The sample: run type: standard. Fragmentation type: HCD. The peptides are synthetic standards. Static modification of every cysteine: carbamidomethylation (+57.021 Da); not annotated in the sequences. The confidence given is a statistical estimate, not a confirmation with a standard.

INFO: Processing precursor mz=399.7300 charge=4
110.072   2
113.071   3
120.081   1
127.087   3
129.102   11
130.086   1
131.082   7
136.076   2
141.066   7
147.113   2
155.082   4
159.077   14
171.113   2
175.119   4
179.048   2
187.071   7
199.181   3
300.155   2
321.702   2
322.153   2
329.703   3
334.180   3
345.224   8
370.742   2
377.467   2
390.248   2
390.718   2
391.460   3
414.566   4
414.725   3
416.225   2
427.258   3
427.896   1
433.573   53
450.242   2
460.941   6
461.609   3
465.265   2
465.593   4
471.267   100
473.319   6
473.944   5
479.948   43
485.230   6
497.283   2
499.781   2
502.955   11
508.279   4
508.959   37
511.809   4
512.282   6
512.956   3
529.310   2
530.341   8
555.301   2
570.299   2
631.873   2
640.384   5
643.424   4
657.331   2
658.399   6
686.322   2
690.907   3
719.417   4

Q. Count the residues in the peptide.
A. It contains 16 residues.

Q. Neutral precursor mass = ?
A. The expression (m/z − 1.00728) × 4 evaluates to 1594.891 Da.

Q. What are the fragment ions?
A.
ion	m/z
y1 +R	175.119
y3 +GL	345.224
y4 +K	473.319
y6 +GQ	658.399
y6(2+)	329.703
y10(2+)	511.809
y12(2+) +TR	640.384
y12(3+)	427.258
y13(2+) +T	690.907
y13(3+)	460.941
y14(2+) +G	719.417
y14(3+)	479.948
y15(3+) +S	508.959
b2 +AS	159.077
y12-NH3(2+)	631.873
b2-H2O	141.066
a2	131.082
internal GTTR	416.225

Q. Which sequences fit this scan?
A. ASGTTRPGPLGQKGLR (0.99)